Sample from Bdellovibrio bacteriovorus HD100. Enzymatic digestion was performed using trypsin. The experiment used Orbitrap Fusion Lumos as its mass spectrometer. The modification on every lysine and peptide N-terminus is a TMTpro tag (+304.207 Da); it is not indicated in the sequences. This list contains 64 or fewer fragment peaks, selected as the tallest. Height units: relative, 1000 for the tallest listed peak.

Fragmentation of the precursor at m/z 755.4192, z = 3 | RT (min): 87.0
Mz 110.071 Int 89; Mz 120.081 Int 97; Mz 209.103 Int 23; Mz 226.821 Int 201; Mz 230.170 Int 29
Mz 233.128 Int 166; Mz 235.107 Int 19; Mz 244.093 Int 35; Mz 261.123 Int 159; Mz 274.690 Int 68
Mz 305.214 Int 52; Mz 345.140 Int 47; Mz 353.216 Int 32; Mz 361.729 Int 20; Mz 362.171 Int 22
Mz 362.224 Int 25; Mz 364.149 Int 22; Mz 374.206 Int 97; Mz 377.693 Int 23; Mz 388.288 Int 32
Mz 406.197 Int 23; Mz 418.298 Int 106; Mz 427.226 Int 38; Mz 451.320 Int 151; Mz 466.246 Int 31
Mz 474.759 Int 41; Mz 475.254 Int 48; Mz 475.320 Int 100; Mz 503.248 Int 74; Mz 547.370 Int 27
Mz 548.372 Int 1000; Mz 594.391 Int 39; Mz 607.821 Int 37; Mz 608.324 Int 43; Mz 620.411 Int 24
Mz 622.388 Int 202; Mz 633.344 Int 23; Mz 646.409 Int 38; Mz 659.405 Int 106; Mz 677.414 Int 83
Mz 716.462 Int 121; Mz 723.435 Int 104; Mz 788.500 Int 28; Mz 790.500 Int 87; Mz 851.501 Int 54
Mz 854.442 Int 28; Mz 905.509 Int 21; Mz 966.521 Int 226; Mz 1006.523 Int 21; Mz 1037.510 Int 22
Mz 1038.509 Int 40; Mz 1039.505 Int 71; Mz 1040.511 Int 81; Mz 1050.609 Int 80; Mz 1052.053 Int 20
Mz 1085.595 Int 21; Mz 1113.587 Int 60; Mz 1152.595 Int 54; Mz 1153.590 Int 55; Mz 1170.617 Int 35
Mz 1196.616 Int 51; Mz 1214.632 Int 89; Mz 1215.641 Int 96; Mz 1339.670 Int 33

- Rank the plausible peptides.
  #1 LGFTQDFTPYLEPK [high, 99%]

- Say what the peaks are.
  120.081: imm(F)
233.128: internal PY-CO
244.093: internal QD
261.123: internal PY
274.690: y2 2+
305.214: whole tag
345.140: internal TQD
362.171: internal TPY
364.149: internal DFT
374.206: internal PYL
406.197: internal YLE
418.298: b1
451.320: y1
475.254: internal TPYL
475.320: b2
503.248: internal PYLE
548.372: y2
594.391: a3
622.388: b3
659.405: y3-H2O
677.414: y3
723.435: b4
790.500: y4
851.501: b5
966.521: b6
1050.609: y6
1085.595: a7
1113.587: b7
1196.616: b8-H2O
1214.632: b8
1215.641: b8 M+1

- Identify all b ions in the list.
  b1, b2, b3, b4, b5, b6, b7 and b8.